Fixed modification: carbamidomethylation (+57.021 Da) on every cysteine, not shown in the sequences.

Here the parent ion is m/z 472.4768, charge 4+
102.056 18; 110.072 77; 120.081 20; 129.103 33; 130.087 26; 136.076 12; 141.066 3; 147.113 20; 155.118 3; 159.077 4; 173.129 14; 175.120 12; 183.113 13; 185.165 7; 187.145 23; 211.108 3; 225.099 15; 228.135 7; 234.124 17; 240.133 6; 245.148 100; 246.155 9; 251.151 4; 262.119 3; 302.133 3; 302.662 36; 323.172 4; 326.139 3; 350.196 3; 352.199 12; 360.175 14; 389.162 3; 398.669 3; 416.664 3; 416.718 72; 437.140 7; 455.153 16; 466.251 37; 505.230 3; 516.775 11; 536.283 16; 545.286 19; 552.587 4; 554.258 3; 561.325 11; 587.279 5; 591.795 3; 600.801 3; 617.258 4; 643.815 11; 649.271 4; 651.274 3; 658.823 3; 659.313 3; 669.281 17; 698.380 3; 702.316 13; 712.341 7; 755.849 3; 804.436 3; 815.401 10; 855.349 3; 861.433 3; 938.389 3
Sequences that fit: {"TLHSDDEGTVLDDSRAR": "almost certain"}
Molecular formula: C75H123N25O32 | Calculated monoisotopic mass: 1885.8766 Da | Mass error: +0.8 ppm | Cleavages seen: 12 of 16 | Source protein: AH receptor-interacting protein (AIP, O00170) | Residues: 40-56 | Order not fixed by the main ion series: T1-H3, S4-D5, S14-R15
Annotated peaks: 102.06 imm E, 110.07 imm H, 141.07 internal-GT-H2O, 159.08 internal-GT, 175.12 y1, 187.15 a2, 225.10 internal-HS, 245.15 y4^2+, 246.16 y2, 251.15 internal-LH, 302.66 y5^2+, 326.14 b6-H2O^2+, 352.20 b3, 360.18 y6^2+, 416.72 y7^2+, 455.15 internal-HSDD, 466.25 y8^2+, 516.78 y9^2+, 536.28 y10-H2O^2+, 545.29 y10^2+, 554.26 b5, 600.80 y11-H2O^2+, 651.27 b6-H2O, 669.28 b6, 702.32 y6-NH3, 815.40 y7-NH3, 855.35 b8, 938.39 b9-H2O

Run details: The material is from Homo sapiens. Recorded for this sample: material: peripheral blood mononuclear cells; treatment: inflammatory stimulation plus dexamethasone; extract: cytoplasmic proteins. Digestion of the proteins employed trypsin. Fragmentation type: HCD.